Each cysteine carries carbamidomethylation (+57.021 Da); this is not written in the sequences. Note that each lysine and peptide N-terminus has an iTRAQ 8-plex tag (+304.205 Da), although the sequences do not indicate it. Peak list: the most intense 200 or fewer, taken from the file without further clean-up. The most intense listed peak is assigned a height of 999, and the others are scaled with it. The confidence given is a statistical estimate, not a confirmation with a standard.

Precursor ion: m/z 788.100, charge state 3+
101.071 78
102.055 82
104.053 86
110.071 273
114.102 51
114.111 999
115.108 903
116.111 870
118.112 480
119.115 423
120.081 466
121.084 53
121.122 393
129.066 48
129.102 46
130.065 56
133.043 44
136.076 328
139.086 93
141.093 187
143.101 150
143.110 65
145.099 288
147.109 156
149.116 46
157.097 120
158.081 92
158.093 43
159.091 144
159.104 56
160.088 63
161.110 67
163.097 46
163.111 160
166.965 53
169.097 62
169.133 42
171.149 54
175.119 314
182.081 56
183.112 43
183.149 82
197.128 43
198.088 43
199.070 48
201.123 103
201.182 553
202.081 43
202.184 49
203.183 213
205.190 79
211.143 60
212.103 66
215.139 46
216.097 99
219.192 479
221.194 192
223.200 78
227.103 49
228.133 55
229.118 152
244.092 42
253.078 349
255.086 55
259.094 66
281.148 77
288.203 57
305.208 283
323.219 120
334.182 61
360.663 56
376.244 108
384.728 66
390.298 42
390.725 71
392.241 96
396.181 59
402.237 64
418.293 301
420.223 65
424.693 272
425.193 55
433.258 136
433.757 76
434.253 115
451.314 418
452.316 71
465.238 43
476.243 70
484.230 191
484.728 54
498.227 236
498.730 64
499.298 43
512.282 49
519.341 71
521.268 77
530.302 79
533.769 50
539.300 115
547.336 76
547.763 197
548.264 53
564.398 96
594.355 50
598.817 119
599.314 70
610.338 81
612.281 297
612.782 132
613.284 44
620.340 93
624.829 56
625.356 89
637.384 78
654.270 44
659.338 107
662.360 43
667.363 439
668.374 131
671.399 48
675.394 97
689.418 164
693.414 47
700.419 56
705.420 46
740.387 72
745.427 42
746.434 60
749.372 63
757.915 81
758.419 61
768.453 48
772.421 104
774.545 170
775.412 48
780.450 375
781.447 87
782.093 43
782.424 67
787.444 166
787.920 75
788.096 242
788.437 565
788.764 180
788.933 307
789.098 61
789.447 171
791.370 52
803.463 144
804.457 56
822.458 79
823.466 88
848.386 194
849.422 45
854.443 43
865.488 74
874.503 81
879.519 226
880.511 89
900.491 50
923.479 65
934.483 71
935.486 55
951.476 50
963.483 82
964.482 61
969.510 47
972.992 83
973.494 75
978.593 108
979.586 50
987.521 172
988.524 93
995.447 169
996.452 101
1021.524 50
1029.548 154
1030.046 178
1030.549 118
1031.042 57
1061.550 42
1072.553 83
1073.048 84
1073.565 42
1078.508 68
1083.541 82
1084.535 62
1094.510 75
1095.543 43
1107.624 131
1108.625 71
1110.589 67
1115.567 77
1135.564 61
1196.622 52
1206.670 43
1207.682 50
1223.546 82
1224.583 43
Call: LTWFKDDVEVTSTGR
Estimated confidence: highly likely
Chemical formula: C92[13C]14H168N26[15N]2O32; Bond coverage: 11 of 14; Protein match: Putative papilin-like isoform X6 (C7M84_016394, A0A423SN04); Protein's organism: Penaeus vannamei; Precursor neutral mass: 2361.278 Da
Marked peaks: 102.06 imm E; 114.10 reporter ion; 114.11 reporter ion; 115.11 reporter ion; 116.11 reporter ion; 118.11 reporter ion; 119.12 reporter ion; 121.12 reporter ion; 158.09 y1-NH3+; 159.09 imm W; 175.12 y1+; 390.30 a1+; 418.29 b1+; 420.22 y4+; 519.34 b2+; 521.27 y5+; 620.34 y6+; 700.42 b6++; 705.42 b3+; 749.37 y7+; 757.92 b7++; 758.42 b7++ iso1; 782.09 p-H2O+++; 782.42 p-H2O+++ iso1; 788.10 p+++; 788.44 p+++ iso1; 788.76 p+++ iso2; 789.10 p+++ iso3; 963.48 y9+; 964.48 y9+ iso1; 972.99 y14++; 973.49 y14++ iso1; 1078.51 y10+

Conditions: The specimen is from Penaeus vannamei. Sample details: material: hepatopancreas; treatment: white spot syndrome virus infection; time: 12 h post infection. The protease used was trypsin. Acquisition instrument: Q Exactive HF.